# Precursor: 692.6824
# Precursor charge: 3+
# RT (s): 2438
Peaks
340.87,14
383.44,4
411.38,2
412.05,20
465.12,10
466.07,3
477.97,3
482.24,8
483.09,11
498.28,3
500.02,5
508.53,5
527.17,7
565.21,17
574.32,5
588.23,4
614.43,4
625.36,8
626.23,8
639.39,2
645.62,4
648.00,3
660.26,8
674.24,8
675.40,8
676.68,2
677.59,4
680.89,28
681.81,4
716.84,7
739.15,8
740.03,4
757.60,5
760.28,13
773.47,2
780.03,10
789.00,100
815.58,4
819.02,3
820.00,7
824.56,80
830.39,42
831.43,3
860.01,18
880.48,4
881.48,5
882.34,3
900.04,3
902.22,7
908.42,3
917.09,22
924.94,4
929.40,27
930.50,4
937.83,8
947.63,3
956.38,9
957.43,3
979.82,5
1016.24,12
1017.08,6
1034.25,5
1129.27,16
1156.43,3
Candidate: QDNAAGSLYNIVGFQTHLK (confidence 90%)
Molecular formula: C92H142N26O29
Backbone bonds with an ion: 12 of 18
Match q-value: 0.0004
Source protein: Methylenetetrahydrofolate--tRNA-(uracil-5-)-methyltransferase TrmFO (trmFO, A0A2T5IKV3)
Position in protein: 267-285
Taxon: Trichococcus patagoniensis
Precursor neutral mass: 2075.025 Da
Order not shown by the fragments: Q1-D2, S7-L8, F14-Q15, T16-K19
Fragment matches:
340.87 b3-17
412.05 b4-17
465.12 y8^2
483.09 b5-17
498.28 y4
500.02 b5
565.21 b11-18^2
660.26 y11^2
739.15 b8-18
740.03 b8-18+i
760.28 y13^2
773.47 y6
780.03 y14-18^2
789.00 y14^2
824.56 y15^2
830.39 y7
860.01 y16^2
917.09 y17^2
929.40 y8
930.50 y8+i
956.38 b18-18^2
1034.25 b10
1156.43 y10

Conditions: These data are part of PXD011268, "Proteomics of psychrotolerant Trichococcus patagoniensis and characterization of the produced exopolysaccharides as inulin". Origin (species): Trichococcus patagoniensis. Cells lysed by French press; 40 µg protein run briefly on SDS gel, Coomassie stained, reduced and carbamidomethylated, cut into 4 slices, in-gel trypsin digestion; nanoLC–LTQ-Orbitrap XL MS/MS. Sample details: strain: DSM 18806T; material: cells; treatment: growth at 30 °C; extract: French press lysate, in-gel tryptic digest; fraction: gel slice b. Digested with trypsin. Precursors were fragmented using CID. Fragment masses are of low resolution, good to about 0.5 m/z.